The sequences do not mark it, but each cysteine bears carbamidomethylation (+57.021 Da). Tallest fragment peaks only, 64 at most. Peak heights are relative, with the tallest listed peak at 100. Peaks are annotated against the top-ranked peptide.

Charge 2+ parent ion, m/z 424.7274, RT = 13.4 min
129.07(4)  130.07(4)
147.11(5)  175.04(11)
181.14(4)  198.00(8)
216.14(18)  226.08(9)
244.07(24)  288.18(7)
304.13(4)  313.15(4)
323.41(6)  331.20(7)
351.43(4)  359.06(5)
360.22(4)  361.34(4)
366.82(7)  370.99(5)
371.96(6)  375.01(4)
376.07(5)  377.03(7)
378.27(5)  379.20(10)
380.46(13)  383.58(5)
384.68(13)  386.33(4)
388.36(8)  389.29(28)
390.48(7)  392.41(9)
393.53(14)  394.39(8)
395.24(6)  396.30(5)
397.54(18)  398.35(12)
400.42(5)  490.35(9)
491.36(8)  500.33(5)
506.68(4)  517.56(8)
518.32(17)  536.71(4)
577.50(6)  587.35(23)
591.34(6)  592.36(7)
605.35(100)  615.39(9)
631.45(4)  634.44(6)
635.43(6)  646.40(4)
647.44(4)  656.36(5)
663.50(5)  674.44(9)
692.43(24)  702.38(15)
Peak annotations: 147.11 is y1 +K, 518.32 is y4 +QKD, 605.35 is y5 +S, 244.07 is b2 +KD, 331.20 is b3 +S, 587.35 is b5 +QK, 702.38 is b6 +D, 129.07 is y1-H2O, 500.33 is y4-H2O, 226.08 is b2-H2O, 313.15 is b3-H2O, 216.14 is a2
Candidates, best first:
1. KDSQKDK [85%]
2. RSDTELK [10%]
Modifications: none; Chemical formula: C34H61N11O14; Matched intensity: 37%; Neutral mass: 847.440 Da; Residues whose order the peaks leave open: K1-D2, Q4-K5

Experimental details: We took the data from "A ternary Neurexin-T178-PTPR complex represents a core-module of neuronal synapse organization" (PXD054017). The study covers Mus musculus and Rattus norvegicus. Experimental condition: material: brain membrane fraction; treatment: affinity purification with anti-NRX1-3; method: Orbitrap Elite, CID top10. The digestion used trypsin. Peptides were fragmented with CID. Fragments were measured at unit resolution, so match them within 0.5 m/z.